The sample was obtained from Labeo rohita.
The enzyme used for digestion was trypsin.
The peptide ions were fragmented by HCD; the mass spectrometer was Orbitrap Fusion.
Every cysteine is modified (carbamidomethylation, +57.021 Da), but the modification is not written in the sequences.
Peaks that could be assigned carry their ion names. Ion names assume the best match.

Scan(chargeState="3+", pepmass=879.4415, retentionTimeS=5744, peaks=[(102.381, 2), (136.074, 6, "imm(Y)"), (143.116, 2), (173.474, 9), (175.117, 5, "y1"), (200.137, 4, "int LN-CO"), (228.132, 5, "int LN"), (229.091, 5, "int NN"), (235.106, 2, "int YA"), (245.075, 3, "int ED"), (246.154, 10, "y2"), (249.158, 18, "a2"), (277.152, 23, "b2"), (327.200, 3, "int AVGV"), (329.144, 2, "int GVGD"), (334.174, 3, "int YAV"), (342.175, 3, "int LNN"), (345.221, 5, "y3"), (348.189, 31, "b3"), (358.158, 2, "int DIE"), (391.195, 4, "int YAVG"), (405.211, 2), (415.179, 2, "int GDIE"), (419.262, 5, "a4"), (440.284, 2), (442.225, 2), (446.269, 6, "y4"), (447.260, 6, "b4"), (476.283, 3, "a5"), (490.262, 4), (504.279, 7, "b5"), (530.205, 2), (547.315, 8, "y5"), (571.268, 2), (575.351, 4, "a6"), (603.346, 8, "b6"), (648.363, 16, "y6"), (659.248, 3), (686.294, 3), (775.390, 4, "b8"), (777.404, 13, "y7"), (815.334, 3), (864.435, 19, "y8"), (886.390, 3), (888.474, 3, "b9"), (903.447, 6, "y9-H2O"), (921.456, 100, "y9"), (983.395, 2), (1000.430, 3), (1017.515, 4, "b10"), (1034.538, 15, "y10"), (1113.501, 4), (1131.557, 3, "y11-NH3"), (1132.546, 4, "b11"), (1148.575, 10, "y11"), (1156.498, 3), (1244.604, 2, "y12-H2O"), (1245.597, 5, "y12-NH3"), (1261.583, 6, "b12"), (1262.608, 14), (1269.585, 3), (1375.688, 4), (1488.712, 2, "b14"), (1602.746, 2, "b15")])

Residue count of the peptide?
A total of 25 residues.

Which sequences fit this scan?
IYAVGVGDIEDELNNLGSETTTVAR
Posterior probability: 0.99